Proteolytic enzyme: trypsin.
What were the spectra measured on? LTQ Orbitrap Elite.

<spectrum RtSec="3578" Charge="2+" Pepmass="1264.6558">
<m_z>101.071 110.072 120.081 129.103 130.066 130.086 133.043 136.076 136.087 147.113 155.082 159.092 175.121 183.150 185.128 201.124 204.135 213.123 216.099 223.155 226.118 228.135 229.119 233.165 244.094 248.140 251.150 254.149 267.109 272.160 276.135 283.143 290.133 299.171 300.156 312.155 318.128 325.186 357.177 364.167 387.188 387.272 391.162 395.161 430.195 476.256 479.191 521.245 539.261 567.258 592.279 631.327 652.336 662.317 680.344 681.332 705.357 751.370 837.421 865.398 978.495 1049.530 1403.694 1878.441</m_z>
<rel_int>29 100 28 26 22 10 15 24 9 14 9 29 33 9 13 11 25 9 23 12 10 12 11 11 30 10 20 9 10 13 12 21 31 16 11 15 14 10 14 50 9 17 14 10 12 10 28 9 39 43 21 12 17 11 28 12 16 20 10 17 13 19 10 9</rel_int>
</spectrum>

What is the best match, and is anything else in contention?
ATQEHLANLAISALDQFILDC(cam)GK
Confidence in the match: 99%

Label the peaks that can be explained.
101.071: immonium Q
110.072: immonium H
120.081: immonium F
129.103: y1-H2O
130.086: y1-NH3
133.043: immonium C(cam)
147.113: y1
155.082: b2-H2O
185.128: LA internal
201.124: IS internal
204.135: y2
216.099: DQ-CO internal
223.155: HL-CO internal
228.135: NL internal
229.119: LD internal
244.094: DQ internal
248.140: QF-CO internal
251.150: HL internal
254.149: AIS-H2O internal
267.109: EH internal
272.160: AIS internal
276.135: QF internal
283.143: b3-H2O
299.171: LAN internal
300.156: ALD internal
357.177: LDQ internal
364.167: y3
387.188: SALD internal
391.162: DQF internal
430.195: b4
479.191: y4
539.261: a5
567.258: b5
592.279: y5
631.327: y11-H2O²⁺
652.336: b13-NH3²⁺
662.317: b6-H2O
680.344: b6
705.357: y6
751.370: b7
978.495: b9
1049.530: b10

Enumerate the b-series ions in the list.
b4, b5, b6, b7, b9 and b10.

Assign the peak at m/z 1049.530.
At m/z 1049.530 the ion is b10, which denotes the first 10 residues (ATQEHLANLA), charge 1+.

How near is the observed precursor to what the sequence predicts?
m/z (calc) = 1264.6443; error = +9.1 ppm.